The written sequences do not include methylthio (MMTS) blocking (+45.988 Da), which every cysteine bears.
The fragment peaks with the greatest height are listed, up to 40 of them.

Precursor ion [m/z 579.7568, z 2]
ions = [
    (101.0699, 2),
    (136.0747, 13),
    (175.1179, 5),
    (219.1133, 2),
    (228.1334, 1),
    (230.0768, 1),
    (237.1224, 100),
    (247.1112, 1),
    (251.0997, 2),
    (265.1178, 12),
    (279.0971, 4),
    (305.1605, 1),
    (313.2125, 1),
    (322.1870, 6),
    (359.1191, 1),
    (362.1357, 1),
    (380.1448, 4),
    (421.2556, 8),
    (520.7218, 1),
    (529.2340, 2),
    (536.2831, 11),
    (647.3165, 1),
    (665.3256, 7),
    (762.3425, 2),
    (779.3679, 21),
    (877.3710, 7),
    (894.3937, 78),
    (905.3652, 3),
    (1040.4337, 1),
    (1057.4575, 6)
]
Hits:
1. TYDNEDVFR (99%)
Modified residues: none
Error: +0.1 ppm
Bond coverage: 8 of 8
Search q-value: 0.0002
Protein's organism: Heligmosomoides polygyrus
Neutral mass: 1157.499 Da
Order not shown by the fragments: none
Fragment assignments: 136.0747 [immonium Y] | 175.1179 [y(1)] | 230.0768 [int DN] | 237.1224 [a(2)] | 265.1178 [b(2)] | 279.0971 [int YD] | 305.1605 [y(2)-NH3] | 322.1870 [y(2)] | 359.1191 [int DNE] | 362.1357 [b(3)-H2O] | 380.1448 [b(3)] | 421.2556 [y(3)] | 520.7218 [y(8)-NH3++] | 529.2340 [y(8)++] | 536.2831 [y(4)] | 647.3165 [y(5)-H2O] | 665.3256 [y(5)] | 762.3425 [y(6)-NH3] | 779.3679 [y(6)] | 877.3710 [y(7)-NH3] | 894.3937 [y(7)] | 1040.4337 [y(8)-NH3] | 1057.4575 [y(8)]

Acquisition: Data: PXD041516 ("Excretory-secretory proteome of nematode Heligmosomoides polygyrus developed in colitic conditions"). The sample material stems from Heligmosomoides polygyrus bakeri. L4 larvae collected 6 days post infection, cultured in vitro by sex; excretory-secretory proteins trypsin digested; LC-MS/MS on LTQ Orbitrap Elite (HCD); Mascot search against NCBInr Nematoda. Sample conditions: material: excretory-secretory products; time: L4 stage (6 days post infection). Proteins were proteolysed with trypsin. Acquired on LTQ Orbitrap Elite.